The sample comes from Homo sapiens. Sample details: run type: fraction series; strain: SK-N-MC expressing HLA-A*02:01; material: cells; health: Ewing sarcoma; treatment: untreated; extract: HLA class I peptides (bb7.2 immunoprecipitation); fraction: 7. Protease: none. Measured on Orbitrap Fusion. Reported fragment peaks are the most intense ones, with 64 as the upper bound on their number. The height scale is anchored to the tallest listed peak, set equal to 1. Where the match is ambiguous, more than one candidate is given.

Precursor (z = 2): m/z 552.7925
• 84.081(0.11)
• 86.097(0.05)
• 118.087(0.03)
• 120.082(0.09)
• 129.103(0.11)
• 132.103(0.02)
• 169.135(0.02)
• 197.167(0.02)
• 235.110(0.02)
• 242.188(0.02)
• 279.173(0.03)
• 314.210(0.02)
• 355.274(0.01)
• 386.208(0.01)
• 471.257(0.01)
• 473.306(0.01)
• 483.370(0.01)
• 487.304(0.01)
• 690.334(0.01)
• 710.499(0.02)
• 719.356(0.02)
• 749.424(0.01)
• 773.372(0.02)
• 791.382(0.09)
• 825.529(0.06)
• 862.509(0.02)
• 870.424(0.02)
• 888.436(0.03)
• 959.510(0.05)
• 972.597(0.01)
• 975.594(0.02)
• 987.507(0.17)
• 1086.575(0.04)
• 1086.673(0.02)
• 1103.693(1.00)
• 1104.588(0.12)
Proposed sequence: KIWDM[Oxidation]TPVV (prob. 0.50); alternatively KLWDM[Oxidation]TPVV (prob. 0.50)
Marked peaks for the first candidate: immonium K-NH3 (84.081), immonium L/I (86.097), y1 (118.087), b2 (242.188), y3 (314.210), b5 (690.334), b6-H2O (773.372), b6 (791.382), b7-H2O (870.424), b7 (888.436), a8 (959.510), b8 (987.507), precursor (1104.588)